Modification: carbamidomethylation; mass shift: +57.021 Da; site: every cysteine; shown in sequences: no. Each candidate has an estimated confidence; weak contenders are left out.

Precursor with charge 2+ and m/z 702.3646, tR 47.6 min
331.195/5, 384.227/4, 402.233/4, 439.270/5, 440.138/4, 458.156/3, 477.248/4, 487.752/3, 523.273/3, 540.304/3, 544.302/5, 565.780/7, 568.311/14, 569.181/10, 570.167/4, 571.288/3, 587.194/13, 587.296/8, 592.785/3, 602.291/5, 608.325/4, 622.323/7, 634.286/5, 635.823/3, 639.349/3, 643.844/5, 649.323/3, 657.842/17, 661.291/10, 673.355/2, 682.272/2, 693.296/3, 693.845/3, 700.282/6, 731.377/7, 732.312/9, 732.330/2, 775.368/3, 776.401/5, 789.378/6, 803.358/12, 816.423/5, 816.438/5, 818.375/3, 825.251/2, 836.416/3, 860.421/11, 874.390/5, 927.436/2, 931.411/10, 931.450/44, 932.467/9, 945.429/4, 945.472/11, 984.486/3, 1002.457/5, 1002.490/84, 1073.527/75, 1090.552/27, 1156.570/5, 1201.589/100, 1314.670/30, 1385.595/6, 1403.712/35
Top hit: AAKPAEYEAAAQIA [0.99]
Calculated monoisotopic mass: 1402.7092 Da
Intensity explained: 65%
Bond coverage: 9 of 13
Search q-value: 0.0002
Measured neutral mass: 1402.715 Da
Fragment assignments:
ion	m/z
y3 +QIA	331.195
y4 +A	402.233
y6 +AA	544.302
y7 +E	673.355
y8 +Y	836.416
b5	439.270
b6 +E	568.311
b7 +Y	731.377
b8 +E	860.421
b9 +A	931.450
b10 +A	1002.490
b11 +A	1073.527
b12 +Q	1201.589
b13 +I	1314.670
b13++	657.842
y4-H2O	384.227
y12-H2O++	622.323
b10-H2O	984.486
b12-NH3++	592.785
b13-NH3++	649.323
prec-NH3++	693.845
prec	1403.712

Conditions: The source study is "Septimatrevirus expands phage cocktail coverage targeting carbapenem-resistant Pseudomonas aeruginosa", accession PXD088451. Protease for the digest: trypsin. Instrument | timsTOF HT.